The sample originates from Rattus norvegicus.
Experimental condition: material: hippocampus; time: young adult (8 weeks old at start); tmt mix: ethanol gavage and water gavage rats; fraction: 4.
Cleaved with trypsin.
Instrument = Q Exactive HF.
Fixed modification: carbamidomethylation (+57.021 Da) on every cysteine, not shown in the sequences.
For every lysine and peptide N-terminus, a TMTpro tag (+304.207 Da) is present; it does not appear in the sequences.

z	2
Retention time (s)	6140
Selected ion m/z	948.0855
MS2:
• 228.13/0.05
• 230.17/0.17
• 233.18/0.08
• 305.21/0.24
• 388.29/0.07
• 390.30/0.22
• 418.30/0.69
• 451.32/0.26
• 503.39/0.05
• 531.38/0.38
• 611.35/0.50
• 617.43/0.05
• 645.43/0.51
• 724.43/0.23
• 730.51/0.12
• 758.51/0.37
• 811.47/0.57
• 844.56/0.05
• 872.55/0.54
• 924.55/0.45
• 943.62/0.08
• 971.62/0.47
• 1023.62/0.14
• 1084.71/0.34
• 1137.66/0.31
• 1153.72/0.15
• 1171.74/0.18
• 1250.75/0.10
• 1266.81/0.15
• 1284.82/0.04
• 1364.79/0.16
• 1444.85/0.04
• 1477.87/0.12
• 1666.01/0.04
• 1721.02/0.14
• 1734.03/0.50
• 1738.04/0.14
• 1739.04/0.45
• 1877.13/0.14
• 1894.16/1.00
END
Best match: LININVLSICK, secure
Formula: C73[13C]14H153N17[15N]4O22S; Monoisotopic mass: 1894.1571 Da; Error: -0.3 ppm; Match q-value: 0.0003; Protein match: Very-long-chain 3-oxoacyl-CoA reductase (Hsd17b12, Q6P7R8); Neutral mass: 1894.156 Da; Order not fixed by the main ion series: none
Fragment matches:
451.32 y1 +K
611.35 y2 +C
724.43 y3 +I
811.47 y4 +S
924.55 y5 +L
1023.62 y6 +V
1137.66 y7 +N
1250.75 y8 +I
1364.79 y9 +N
1477.87 y10 +I
418.30 b1 +L
531.38 b2 +I
645.43 b3 +N
758.51 b4 +I
872.55 b5 +N
971.62 b6 +V
1084.71 b7 +L
1171.74 b8 +S
1284.82 b9 +I
1444.85 b10 +C
1153.72 b8-H2O
1266.81 b9-H2O
390.30 a1
503.39 a2
617.43 a3
730.51 a4
844.56 a5
943.62 a6
228.13 int. IN
305.21 tag ion